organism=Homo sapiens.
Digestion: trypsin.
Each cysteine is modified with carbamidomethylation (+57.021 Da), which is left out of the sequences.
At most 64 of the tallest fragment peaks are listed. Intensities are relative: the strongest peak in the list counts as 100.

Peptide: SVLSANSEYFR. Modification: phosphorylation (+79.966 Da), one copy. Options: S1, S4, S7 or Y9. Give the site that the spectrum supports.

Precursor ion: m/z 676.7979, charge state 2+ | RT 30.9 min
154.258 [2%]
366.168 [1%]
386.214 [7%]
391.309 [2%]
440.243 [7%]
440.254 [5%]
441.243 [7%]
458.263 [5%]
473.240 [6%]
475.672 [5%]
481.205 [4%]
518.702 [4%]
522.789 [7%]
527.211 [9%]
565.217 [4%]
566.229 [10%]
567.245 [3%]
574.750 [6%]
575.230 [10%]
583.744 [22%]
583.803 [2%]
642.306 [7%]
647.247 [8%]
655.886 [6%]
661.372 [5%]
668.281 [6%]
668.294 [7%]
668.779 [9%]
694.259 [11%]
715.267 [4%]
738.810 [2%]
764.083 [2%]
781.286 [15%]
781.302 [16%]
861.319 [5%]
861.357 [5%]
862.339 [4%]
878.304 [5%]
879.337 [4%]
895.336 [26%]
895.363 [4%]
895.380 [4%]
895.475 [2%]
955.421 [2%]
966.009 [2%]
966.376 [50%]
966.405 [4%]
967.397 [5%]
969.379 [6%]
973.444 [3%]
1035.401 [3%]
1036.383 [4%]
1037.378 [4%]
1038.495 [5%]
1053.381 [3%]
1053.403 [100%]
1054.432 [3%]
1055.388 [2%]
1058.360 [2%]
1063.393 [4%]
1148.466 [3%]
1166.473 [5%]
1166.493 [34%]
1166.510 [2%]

y(3) at 565.217 and y(4) at 694.259 will fit Y9 but will not fit S7. Modification at Y9 explains y(5) at 781.286, y(6) at 895.336 and y(7) at 966.376; modification at S4 does not. The fragment evidence, y(7) at 966.376, y(8) at 1053.403 and y(9) at 1166.493, agrees with Y9 but not with S1. The site of modification is Y9; the peptide is SVLSANSEY[+79.9663]FR.

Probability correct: 0.99
Marked peaks:
440.254,b(5)-18
458.263,b(5)
518.702,y(8)-17^2
527.211,y(8)^2
565.217,y(3)
574.750,y(9)-18^2
575.230,y(9)-17^2
583.744,y(9)^2
642.306,b(7)-17
668.281,p-17^2
694.259,y(4)
781.286,y(5)
878.304,y(6)-17
895.336,y(6)
966.376,y(7)
1035.401,y(8)-18
1036.383,y(8)-17
1037.378,y(8)-17 isotope
1053.403,y(8)
1148.466,y(9)-18
1166.493,y(9)